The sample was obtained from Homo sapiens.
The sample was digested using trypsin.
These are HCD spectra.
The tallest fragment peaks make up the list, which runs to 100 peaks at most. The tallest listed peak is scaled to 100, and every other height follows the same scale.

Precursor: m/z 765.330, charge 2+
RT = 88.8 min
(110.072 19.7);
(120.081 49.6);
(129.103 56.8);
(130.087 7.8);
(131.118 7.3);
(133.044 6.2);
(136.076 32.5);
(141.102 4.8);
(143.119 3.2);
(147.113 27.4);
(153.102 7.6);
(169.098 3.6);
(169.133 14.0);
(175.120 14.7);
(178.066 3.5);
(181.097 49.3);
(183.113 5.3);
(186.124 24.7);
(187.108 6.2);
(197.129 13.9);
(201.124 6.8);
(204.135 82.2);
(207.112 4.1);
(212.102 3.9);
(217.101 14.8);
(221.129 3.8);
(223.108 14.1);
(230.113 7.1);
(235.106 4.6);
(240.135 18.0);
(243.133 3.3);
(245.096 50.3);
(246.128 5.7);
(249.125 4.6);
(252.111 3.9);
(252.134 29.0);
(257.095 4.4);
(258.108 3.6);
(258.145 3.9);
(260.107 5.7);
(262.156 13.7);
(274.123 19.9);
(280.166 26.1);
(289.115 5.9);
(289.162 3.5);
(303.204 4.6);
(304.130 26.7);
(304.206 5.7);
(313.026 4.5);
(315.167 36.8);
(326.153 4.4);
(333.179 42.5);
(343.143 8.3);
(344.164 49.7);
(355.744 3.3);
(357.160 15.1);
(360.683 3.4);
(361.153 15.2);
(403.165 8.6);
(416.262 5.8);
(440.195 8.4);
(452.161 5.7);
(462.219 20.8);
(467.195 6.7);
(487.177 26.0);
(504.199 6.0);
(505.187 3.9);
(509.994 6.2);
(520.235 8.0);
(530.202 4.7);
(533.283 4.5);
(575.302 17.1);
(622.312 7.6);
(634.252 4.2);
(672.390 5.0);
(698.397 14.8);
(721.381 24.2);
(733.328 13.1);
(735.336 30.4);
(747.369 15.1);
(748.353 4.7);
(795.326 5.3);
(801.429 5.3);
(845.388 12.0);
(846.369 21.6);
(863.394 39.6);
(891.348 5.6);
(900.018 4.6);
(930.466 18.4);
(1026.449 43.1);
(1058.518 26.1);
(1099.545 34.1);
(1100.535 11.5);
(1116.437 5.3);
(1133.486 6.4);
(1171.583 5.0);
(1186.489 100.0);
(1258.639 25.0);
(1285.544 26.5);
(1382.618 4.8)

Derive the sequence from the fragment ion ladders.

Precursor (2+) at m/z 765.330: neutral mass 1528.645 Da.

In the y series, reading runs from the C-terminus and begins at water plus a proton (19.018):
y1 147.113: +128.095 = K
y2 204.135: +57.022 = G
y3 333.179: +129.044 = E
y4 462.219: +129.040 = E
y5 575.302: +113.083 = L/I
y6 735.336: +160.034 = C(+57.02)
y7 863.394: +128.058 = Q
y8 1026.449: +163.055 = Y
y9 1186.489: +160.040 = C(+57.02)
y10 1285.544: +99.055 = V
Delta (MH+ - last y): 244.11 = maybe F + P, or L/I + M; order not shown

Here is the b series, read from the N-terminus and starting from a proton (1.007):
b2 245.096: +244.089 = maybe D + E, or M(+15.99) + P; order not shown
b3 344.164: +99.068 = V
b4 504.199: +160.035 = C(+57.02)
b6 795.326: +291.127 = maybe Q + Y; order not shown

These singly charged ions give only part of the sequence: [244.089]VC[Carbamidomethyl]YQC[Carbamidomethyl]LEEGK. L stands for leucine or isoleucine, which have the same mass.

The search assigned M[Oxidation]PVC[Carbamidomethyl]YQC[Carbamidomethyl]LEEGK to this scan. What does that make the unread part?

The gap of 244.089 is M[Oxidation]P, calculated 244.088.
Its calculated mass is 1528.636 Da, and the precursor gives 1528.645.

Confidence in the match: high
Labelled peaks: [(129.103, "y1-H2O"), (130.087, "y1-NH3"), (133.044, "immonium C(cam)"), (136.076, "immonium Y"), (147.113, "y1"), (169.133, "internal PV-CO"), (181.097, "b2-CH4SO"), (186.124, "y2-H2O"), (187.108, "y2-NH3"), (197.129, "internal PV"), (204.135, "y2"), (217.101, "a2"), (243.133, "internal LE"), (245.096, "b2"), (246.128, "internal C[Carbamidomethyl]L-CO"), (260.107, "internal VC[Carbamidomethyl]"), (274.123, "internal C[Carbamidomethyl]L"), (280.166, "b3-CH4SO"), (315.167, "y3-H2O"), (326.153, "b3-H2O"), (333.179, "y3"), (344.164, "b3"), (357.160, "internal PVC[Carbamidomethyl]"), (403.165, "internal C[Carbamidomethyl]LE"), (440.195, "b4-CH4SO"), (452.161, "internal C[Carbamidomethyl]YQ"), (462.219, "y4"), (504.199, "b4"), (575.302, "y5"), (733.328, "prec-CH4SO++"), (735.336, "y6"), (795.326, "b6"), (845.388, "y7-H2O"), (846.369, "y7-NH3"), (863.394, "y7"), (891.348, "b7-CH4SO"), (1026.449, "y8"), (1186.489, "y9"), (1285.544, "y10"), (1382.618, "y11")]